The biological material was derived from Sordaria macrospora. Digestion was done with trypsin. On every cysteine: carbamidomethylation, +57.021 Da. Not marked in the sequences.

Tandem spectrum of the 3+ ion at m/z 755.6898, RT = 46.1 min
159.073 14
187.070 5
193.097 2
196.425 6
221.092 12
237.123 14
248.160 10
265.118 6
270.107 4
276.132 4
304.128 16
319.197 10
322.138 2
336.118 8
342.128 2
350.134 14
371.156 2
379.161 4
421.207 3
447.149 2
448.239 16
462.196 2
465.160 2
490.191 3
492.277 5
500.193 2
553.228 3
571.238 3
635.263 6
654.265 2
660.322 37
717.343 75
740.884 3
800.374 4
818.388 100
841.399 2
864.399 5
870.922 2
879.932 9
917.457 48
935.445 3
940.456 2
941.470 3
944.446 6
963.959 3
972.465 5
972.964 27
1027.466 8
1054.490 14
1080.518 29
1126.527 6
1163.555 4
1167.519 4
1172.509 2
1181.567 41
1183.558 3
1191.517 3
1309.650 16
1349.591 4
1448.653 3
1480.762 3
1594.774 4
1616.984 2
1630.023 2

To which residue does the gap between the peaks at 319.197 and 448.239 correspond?
Gap 129.042: glutamate (E), residue mass 129.043.

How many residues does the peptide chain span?
21 residues in total.

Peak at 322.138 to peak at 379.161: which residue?
Observed difference: 57.023. Matching residue: glycine (G). Residue mass: 57.021.

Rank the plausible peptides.
GTYGEYDGLKTYVTGPDEATK [99%]

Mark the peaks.
187.070 (internal-GE) | 193.097 (internal-YG-CO) | 221.092 (internal-YG) | 237.123 (internal-TY-CO) | 248.160 (y2) | 265.118 (internal-TY) | 270.107 (internal-GPD) | 304.128 (b3-H2O) | 319.197 (y3) | 322.138 (b3) | 336.118 (internal-YDG) | 342.128 (internal-PDE) | 350.134 (internal-YGE) | 371.156 (internal-TGPD) | 379.161 (b4) | 421.207 (internal-YVTG) | 448.239 (y4) | 465.160 (internal-GEYD) | 490.191 (b5-H2O) | 492.277 (internal-KTYV) | 660.322 (y6) | 717.343 (y7) | 800.374 (y8-H2O) | 818.388 (y8) | 870.922 (y16-NH3^2) | 917.457 (y9) | 935.445 (y17-NH3^2) | 963.959 (y18-NH3^2) | 972.465 (y18^2) | 1080.518 (y10) | 1163.555 (y11-H2O) | 1181.567 (y11) | 1309.650 (y12)

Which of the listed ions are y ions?
y2, y3, y4, y6, y7, y8, y9, y10, y11, y12 and y18.

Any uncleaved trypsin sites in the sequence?
1, C-terminal to K10.

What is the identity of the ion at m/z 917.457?
For m/z 917.457, the assignment is y9: the last 9 residues (VTGPDEATK), charge 1+.

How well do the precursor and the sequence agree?
Calculation gives m/z 755.6901, hence an error of -0.4 ppm.